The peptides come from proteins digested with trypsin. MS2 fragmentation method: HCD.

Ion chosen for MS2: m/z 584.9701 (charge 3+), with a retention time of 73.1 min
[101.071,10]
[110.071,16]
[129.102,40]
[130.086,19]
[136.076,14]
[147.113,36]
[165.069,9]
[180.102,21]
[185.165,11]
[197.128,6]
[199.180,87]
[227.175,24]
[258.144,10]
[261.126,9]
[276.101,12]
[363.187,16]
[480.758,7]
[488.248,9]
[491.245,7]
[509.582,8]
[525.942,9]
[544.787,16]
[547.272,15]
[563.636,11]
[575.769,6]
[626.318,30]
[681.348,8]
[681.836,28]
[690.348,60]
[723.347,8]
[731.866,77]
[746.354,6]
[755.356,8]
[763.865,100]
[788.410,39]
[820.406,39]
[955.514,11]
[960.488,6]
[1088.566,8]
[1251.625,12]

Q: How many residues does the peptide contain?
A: 14 residues in total.

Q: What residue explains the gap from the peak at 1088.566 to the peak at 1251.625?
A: The match is tyrosine (Y): gap 163.059, residue mass 163.063.

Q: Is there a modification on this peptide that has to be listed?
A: Modified: yes (oxidation on M3).

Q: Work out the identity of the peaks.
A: 147.113: y1; 363.187: y3; 491.245: y4; 480.758: y8++; 1088.566: y9; 544.787: y9++; 1251.625: y10; 626.318: y10++; 690.348: y11++; 763.865: y12++; 509.582: y12+++; 820.406: y13++; 547.272: y13+++; 227.175: b2; 129.102: y1-H2O; 130.086: y1-NH3; 258.144: y2-H2O; 681.348: y11-H2O++; 681.836: y11-NH3++; 731.866: y12-CH4SO++; 755.356: y12-NH3++; 788.410: y13-CH4SO++; 199.180: a2; 563.636: precursor-CH4SO+++; 261.126: LM[Oxidation] internal; 276.101: M[Oxidation]Q internal; 101.071: imm(Q); 136.076: imm(Y)

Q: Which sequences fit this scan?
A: ILM[Oxidation]QYQARLEQSEK
Estimated confidence: 99%
Not ruled out: none